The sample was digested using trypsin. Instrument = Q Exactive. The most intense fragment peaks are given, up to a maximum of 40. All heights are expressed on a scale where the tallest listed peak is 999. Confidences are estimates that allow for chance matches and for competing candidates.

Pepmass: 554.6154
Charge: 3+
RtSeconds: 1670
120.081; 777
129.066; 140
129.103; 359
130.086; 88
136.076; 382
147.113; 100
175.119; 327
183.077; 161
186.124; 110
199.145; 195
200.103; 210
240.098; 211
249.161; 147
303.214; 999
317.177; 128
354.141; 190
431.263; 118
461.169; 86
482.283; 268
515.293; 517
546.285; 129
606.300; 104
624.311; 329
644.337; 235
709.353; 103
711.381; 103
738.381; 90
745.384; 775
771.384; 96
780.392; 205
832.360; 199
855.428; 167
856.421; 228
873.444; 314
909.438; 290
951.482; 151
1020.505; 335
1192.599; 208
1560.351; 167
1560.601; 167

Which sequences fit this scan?
QQNVTAFQTEPDKR (0.99)

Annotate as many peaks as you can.
ion	m/z
y1	175.12
y2	303.21
y4	515.29
y5	644.34
y6	745.38
y7	873.44
y8	1020.51
y10	1192.60
y7-H2O	855.43
y7-NH3	856.42
b2-NH3	240.10
b3-NH3	354.14
b6-H2O	624.31
b7-H2O	771.38
immonium F	120.08
Likely co-fragmented peptide: AQEAYDIGNK [z=2] - y1 147.11, b2 200.10, y4 431.26, y5 546.29, y6 709.35, y7 780.39, y8 909.44